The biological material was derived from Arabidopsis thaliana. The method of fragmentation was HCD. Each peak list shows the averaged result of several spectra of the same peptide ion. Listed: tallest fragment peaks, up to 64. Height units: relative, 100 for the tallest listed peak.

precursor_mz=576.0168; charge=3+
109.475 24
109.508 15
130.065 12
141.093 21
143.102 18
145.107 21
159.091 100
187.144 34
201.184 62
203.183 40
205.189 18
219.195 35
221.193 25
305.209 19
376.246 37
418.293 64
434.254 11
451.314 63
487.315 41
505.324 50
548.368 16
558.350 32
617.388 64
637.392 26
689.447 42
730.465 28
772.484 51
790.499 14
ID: (+304.21)-LSAITIADWK(+304.21)
Estimated confidence: 99%
Chemical formula: C66[13C]14H132N18[15N]2O21; Theoretical neutral mass: 1725.0286 Da; Intensity explained: 51%; Backbone bonds with an ion: 5 of 9
Fragment matches: y1 at 451.314 | y2 at 637.392 | b1 at 418.293 | b2 at 505.324 | b4 at 689.447 | b2-H2O at 487.315 | b3-H2O at 558.350 | b5-H2O at 772.484 | a3 at 548.368 | imm W at 159.091 | tag ion at 305.209